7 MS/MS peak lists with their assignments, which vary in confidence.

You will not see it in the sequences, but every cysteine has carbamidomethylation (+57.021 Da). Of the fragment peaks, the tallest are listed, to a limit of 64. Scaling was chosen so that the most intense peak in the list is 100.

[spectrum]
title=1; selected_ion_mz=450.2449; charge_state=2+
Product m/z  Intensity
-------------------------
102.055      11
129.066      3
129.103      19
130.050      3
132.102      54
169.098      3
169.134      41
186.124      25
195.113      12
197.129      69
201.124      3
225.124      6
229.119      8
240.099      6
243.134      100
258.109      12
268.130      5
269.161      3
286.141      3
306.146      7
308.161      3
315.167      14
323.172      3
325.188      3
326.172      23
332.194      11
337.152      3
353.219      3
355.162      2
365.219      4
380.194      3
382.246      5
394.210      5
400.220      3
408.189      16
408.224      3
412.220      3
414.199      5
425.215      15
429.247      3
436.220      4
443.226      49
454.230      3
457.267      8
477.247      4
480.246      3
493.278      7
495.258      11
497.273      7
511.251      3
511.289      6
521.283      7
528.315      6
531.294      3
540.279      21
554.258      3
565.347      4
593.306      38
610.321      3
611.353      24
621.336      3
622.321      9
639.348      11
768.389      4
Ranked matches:
- GKEQPVEL, probability 0.90
Identified fragments: 132.10 y1, 457.27 y4, 186.12 b2, 315.17 b3, 443.23 b4, 540.28 b5, 639.35 b6, 768.39 b7, 243.13 y2-H2O, 169.10 b2-NH3, 425.22 b4-H2O, 621.34 b6-H2O, 622.32 b6-NH3, 611.35 a6, 169.13 PV-CO internal, 197.13 PV internal, 201.12 VE-CO internal, 229.12 VE internal, 240.10 EQ-H2O internal, 258.11 EQ internal, 308.16 PVE-H2O internal, 325.19 QPV internal, 326.17 PVE internal, 337.15 EQP-H2O internal, 355.16 EQP internal, 454.23 EQPV internal, 102.06 imm. E

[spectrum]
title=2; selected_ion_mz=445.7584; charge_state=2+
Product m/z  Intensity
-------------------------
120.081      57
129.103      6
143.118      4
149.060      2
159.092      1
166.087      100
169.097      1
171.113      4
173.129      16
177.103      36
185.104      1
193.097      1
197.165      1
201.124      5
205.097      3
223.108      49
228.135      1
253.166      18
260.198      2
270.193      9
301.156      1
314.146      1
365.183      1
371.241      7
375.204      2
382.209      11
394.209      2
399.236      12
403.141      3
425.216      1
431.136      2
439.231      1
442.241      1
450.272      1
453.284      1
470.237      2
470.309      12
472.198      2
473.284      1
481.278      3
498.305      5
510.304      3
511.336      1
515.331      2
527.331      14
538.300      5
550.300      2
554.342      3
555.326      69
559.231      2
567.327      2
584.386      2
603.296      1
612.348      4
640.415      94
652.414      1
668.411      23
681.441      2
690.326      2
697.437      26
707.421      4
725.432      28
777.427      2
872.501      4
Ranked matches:
- IREVGLGF, probability 0.99
Identified fragments: 166.09 y1, 223.11 y2, 777.43 y7, 270.19 b2, 399.24 b3, 498.31 b4, 555.33 b5, 668.41 b6, 725.43 b7, 205.10 y2-H2O, 375.20 y4-H2O, 253.17 b2-NH3, 382.21 b3-NH3, 481.28 b4-NH3, 538.30 b5-NH3, 707.42 b7-H2O, 371.24 a3, 470.31 a4, 527.33 a5, 640.42 a6, 697.44 a7, 143.12 GL-CO internal, 171.11 GL internal, 228.14 GLG internal, 442.24 REVG internal, 120.08 imm. F

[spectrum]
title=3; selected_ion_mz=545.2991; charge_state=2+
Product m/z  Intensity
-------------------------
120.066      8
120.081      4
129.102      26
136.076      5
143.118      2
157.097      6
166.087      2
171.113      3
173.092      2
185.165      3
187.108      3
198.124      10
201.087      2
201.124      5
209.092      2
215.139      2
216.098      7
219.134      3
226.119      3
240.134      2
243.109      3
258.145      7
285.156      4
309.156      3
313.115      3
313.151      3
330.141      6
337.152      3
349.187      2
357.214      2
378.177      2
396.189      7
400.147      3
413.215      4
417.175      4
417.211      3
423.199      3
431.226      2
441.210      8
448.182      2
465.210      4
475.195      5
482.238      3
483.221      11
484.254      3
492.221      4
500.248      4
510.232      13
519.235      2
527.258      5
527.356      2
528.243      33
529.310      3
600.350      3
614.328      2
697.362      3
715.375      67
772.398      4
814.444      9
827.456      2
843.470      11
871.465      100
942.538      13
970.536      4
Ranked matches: unassigned

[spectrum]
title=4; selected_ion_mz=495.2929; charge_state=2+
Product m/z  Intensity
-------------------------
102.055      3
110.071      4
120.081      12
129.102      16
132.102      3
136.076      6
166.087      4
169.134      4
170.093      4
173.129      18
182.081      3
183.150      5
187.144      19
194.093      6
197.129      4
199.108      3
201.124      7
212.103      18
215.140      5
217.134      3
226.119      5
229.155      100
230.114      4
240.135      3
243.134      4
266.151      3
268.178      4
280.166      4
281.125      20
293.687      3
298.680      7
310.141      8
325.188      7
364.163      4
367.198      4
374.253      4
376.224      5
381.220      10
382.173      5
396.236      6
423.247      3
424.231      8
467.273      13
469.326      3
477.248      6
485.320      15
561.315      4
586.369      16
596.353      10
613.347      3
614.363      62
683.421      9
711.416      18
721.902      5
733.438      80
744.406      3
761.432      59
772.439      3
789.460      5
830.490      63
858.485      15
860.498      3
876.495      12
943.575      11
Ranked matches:
- SIRKEFPL, probability 0.85
Identified fragments: 132.10 y1, 229.16 y2, 376.22 y3, 789.46 y6, 201.12 b2, 485.32 b4, 614.36 b5, 761.43 b6, 381.22 b6++, 858.49 b7, 772.44 y6-NH3, 596.35 b5-H2O, 298.68 b5-H2O++, 744.41 b6-NH3, 173.13 a2, 586.37 a5, 733.44 a6, 830.49 a7, 561.32 RKEF internal, 102.06 imm. E, 120.08 imm. F

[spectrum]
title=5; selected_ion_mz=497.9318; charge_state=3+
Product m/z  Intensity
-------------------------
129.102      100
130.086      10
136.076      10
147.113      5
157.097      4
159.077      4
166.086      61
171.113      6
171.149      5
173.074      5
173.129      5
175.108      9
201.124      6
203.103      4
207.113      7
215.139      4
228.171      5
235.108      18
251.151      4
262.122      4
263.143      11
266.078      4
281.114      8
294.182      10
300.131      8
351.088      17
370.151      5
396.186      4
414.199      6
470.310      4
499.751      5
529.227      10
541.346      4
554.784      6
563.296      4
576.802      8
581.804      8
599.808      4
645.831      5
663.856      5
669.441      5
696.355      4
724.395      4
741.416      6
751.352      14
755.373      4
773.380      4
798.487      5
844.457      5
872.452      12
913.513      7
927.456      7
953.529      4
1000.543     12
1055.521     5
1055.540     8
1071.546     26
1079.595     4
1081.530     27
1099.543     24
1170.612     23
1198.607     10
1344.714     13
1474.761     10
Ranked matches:
- [Gln->pyro-Glu]-QSKSDEIRATVKF, probability 0.98
Identified fragments: 166.09 y1, 294.18 y2, 414.20 b4, 529.23 b5, 927.46 b8, 499.75 b9++, 1099.54 b10, 1198.61 b11, 599.81 b11++, 663.86 b12++, 396.19 b4-H2O, 1081.53 b10-H2O, 1071.55 a10, 1170.61 a11

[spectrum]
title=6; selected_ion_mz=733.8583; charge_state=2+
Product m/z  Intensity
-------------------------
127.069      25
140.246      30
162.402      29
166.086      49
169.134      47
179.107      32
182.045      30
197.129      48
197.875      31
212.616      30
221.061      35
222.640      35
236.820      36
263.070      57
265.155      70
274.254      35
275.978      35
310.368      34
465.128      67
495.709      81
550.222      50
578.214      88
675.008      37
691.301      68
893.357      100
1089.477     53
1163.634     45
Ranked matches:
- DM[Oxidation]SDLLSDPVLVF, probability 0.99
Identified fragments: 166.09 y1, 265.16 y2, 263.07 b2, 465.13 b4, 578.21 b5, 691.30 b6, 893.36 b8, 1089.48 b10, 550.22 a5, 169.13 PV-CO internal, 197.13 PV internal

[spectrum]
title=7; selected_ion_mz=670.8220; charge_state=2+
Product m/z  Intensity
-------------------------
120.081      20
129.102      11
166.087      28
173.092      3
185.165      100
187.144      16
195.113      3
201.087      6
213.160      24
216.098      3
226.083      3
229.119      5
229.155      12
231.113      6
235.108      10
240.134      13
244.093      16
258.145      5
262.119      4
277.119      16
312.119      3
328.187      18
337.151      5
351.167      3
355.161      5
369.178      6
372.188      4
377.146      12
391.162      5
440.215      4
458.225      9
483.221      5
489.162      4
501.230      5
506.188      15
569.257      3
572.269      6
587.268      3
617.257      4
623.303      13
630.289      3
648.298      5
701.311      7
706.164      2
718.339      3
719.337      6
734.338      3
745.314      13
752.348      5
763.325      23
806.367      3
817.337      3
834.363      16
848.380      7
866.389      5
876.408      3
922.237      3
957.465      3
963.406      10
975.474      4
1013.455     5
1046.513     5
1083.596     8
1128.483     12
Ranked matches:
- VIDFNEKEAEF, probability 0.99
Identified fragments: 166.09 y1, 623.30 y5, 752.35 y6, 866.39 y7, 1013.46 y8, 1128.48 y9, 213.16 b2, 328.19 b3, 718.34 b6, 975.47 b8, 1046.51 b9, 277.12 y2-H2O, 734.34 y6-H2O, 848.38 y7-H2O, 572.27 b5-NH3, 701.31 b6-NH3, 957.47 b8-H2O, 185.17 a2, 173.09 EA-CO internal, 201.09 EA internal, 216.10 NE-CO internal, 226.08 NE-H2O internal, 229.12 ID internal, 240.13 EK-H2O internal, 244.09 NE internal, 258.15 EK internal, 262.12 FN internal, 372.19 NEK internal, 377.15 DFN internal, 391.16 FNE internal, 458.23 EKEA internal, 501.23 NEKE internal, 506.19 DFNE internal, 120.08 imm. F

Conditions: organism=Caenorhabditis elegans. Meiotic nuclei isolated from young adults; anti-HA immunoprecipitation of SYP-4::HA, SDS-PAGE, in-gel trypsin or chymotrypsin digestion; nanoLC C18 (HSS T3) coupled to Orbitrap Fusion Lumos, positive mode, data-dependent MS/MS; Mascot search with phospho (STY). enzyme=chymotrypsin.